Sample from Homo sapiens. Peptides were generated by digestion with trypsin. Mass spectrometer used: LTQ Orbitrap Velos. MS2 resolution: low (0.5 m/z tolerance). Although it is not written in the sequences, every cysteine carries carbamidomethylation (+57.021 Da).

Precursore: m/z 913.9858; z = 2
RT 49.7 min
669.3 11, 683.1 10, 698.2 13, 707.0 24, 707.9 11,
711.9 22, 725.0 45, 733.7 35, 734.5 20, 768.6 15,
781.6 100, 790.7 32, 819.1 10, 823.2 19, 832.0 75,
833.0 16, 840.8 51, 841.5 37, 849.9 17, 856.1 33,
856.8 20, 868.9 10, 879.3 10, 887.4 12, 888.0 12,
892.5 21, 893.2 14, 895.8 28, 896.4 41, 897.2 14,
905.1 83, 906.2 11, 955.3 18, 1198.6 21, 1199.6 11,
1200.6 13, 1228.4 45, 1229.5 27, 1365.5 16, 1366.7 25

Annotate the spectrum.
1198.6 y(10); 707.0 y(12)(2+); 955.3 b(8); 1228.4 b(10); 1365.5 b(11); 733.7 b(12)(2+); 840.8 b(14)(2+); 905.1 p-H2O(2+); 1199.6 y(10) isotope; 1229.5 b(10) isotope

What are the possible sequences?
1) LWDVDRGICIHTLTK, 99%